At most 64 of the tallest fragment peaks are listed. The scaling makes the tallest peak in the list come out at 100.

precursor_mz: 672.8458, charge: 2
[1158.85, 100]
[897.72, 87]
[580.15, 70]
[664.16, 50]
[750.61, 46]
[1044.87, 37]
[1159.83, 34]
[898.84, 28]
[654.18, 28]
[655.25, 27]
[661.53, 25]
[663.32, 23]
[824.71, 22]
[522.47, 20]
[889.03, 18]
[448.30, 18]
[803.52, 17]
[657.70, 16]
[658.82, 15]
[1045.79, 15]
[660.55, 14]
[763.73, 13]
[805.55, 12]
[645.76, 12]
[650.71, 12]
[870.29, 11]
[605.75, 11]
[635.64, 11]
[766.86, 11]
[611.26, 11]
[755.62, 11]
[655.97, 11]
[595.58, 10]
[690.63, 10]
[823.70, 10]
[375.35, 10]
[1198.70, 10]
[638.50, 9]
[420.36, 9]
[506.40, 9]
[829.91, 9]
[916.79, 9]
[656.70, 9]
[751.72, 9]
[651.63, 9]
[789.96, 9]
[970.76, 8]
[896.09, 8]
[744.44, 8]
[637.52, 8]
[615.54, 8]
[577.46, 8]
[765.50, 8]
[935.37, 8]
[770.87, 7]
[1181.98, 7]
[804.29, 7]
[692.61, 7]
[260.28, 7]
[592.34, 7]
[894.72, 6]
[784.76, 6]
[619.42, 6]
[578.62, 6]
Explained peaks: 260.28 y2+, 375.35 y3+, 420.36 a4+, 448.30 b4+, 522.47 y4+, 577.46 b5-H2O+, 580.15 y9++, 595.58 b5+, 635.64 y5+, 664.16 p-H2O++, 692.61 b6-H2O+, 750.61 y6+, 751.72 y6+ isotope, 805.55 b7-H2O+, 823.70 b7+, 897.72 y7+, 898.84 y7+ isotope, 970.76 b8+, 1044.87 y8+, 1045.79 y8+ isotope, 1158.85 y9+, 1159.83 y9+ isotope, 1198.70 b10+
Possible peptides:
* SVNFFDIFDLK (confidence 99%)
Formula: C65H93N13O18; Bonds covered: 9 of 10; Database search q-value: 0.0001; Taxon: Selaginella moellendorffii; Order taken from the database: S1-V2

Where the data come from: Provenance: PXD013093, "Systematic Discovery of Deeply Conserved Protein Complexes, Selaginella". The sample originates from Selaginella moellendorffii. Conditions of this sample: run type: fraction series; material: green tissue; extract: native protein extract, size exclusion chromatography; fraction: SEC fraction 26. Proteins were proteolysed with trypsin. Acquired on Orbitrap Fusion Lumos. Fragments were measured at unit resolution, so match them within 0.5 m/z.